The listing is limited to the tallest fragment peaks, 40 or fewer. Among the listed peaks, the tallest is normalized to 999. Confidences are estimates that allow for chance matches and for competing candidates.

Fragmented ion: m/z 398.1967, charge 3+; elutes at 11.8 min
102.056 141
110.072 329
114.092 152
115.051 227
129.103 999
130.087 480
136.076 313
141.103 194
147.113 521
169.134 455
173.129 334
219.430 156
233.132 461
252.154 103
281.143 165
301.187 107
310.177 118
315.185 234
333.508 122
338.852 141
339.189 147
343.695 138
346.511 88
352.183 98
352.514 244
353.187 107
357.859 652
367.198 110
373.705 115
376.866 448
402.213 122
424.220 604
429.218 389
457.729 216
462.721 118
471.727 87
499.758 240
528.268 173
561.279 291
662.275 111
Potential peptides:
1) M[+15.9949]IEK[+114.0429]HGGYK, 0.99
Mods: oxidation on M1 and a diglycine remnant of ubiquitin on K4 | Elemental formula: C51H81N15O16S | Monoisotopic mass: 1191.5706 Da | Mass error: -2.0 ppm | Species: Homo sapiens | Order not shown by the fragments: M1-E3
Labelled peaks: 147.113 is y1; 310.177 is y2; 367.198 is y3; 424.220 is y4; 561.279 is y5; 281.143 is y5²⁺; 402.213 is y6²⁺; 129.103 is y1-H2O; 130.087 is y1-NH3; 457.729 is y7-H2O²⁺; 233.132 is a2; 376.866 is prec-CH4SO³⁺; 102.056 is imm. E; 110.072 is imm. H; 136.076 is imm. Y

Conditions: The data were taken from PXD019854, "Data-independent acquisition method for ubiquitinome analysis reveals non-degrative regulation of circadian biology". The sample analysed here came from Homo sapiens. Recorded for this sample: strain: U2OS; material: cells; treatment: MG132 (proteasome inhibitor); dose: 10 µM; time: 4 h; medium: DMEM with 10% fetal bovine serum; extract: diGly (K-ε-GG) antibody enrichment; fraction: pool P1. The protease here was trypsin. Data were collected with HCD fragmentation on Q Exactive.